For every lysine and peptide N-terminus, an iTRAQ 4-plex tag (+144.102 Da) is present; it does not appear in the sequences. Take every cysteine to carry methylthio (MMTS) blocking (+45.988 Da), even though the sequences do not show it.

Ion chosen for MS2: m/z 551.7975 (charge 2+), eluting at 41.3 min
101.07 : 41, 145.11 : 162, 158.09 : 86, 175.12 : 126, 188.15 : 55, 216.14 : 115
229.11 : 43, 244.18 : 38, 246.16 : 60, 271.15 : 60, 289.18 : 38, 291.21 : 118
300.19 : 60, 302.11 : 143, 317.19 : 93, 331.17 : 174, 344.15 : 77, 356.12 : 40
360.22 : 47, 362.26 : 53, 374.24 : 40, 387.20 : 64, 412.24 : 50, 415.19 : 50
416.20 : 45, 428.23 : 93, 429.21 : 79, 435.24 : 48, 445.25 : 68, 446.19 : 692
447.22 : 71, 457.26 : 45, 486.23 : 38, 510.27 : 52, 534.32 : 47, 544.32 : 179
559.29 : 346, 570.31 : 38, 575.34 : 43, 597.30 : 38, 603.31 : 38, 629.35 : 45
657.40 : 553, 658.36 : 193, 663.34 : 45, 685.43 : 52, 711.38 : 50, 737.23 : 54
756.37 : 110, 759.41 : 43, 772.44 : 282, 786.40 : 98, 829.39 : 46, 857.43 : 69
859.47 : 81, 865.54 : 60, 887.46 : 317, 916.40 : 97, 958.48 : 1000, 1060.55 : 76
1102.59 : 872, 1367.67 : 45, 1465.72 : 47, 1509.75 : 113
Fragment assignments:
1102.59	precursor
446.19	b3
657.40	y6
559.29	b4
887.46	y8
772.44	y7
658.36	b5
544.32	y5
331.17	b2
175.12	y1
216.14	b1
786.40	b6
428.23	y4-NH3
158.09	y1-NH3
857.43	b7
445.25	y4
246.16	y2
188.15	a1
Leading candidate: ADDIVQAAR
Match probability: 99%
Modified residues: only the fixed ones; Theoretical neutral mass: 1101.5900 Da; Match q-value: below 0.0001; Protein match: Alpha-ketoacid dehydrogenase subunit beta (DN052_00380, A0A2W1K3X8); Species: Acidithiobacillus ferrooxidans

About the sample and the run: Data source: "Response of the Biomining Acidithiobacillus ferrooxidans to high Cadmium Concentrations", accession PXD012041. The sample was prepared from Acidithiobacillus ferrooxidans ATCC 53993. Protease: trypsin. Tandem mass spectra were obtained on TripleTOF 5600.